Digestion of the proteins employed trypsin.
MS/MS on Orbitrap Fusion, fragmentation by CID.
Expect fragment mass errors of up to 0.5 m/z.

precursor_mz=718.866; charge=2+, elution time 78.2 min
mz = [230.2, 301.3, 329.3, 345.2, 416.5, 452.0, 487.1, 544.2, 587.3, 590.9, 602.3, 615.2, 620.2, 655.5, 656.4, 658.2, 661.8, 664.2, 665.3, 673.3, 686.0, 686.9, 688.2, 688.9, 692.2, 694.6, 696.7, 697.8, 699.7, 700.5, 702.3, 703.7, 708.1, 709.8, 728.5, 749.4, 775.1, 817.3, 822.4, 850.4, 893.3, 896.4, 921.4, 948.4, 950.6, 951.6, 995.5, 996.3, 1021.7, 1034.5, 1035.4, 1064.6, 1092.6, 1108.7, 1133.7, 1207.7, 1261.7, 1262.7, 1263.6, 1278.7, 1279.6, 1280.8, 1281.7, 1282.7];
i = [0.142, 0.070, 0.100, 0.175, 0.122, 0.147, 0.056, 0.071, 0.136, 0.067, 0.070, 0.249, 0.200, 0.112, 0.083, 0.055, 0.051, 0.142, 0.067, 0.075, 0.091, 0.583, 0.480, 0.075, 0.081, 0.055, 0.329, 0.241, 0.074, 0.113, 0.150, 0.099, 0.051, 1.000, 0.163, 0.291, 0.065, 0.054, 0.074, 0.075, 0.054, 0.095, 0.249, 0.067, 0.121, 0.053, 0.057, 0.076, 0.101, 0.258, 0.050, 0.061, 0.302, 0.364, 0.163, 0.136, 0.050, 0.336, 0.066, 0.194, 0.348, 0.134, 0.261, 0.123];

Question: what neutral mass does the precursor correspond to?
Neutral mass = 2 × (m/z − 1.00728) = 1435.717 Da.

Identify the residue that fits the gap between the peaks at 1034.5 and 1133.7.
Observed difference: 99.2. Matching residue: valine (V). Residue mass: 99.1.

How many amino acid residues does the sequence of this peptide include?
Residue count: 11.

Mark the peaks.
587.3 [y5] | 688.2 [y6 +T] | 817.3 [y7 +E] | 948.4 [y8 +M] | 1092.6 [y10 +GS] | 345.2 [b1 +[TMT6plex]-D] | 620.2 [b4 +GSM] | 749.4 [b5 +E] | 850.4 [b6 +T] | 921.4 [b7 +A] | 1034.5 [b8 +L] | 1133.7 [b9 +V] | 1262.7 [b10 +E] | 602.3 [b4-H2O] | 822.4 [a6] | 709.8 [p-H2O++] | 1263.6 [b10 isotope]

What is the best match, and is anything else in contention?
1) [TMT6plex]-DGSMETALVER (0.99)

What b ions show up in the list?
b1, b4, b5, b6, b7, b8, b9 and b10.

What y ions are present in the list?
y5, y6, y7, y8 and y10.

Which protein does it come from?
Cilia- and flagella-associated protein 91 (PAPYR_11850, A0ABQ8U2Y4), residues 207 to 217.

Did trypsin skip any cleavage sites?
No missed sites.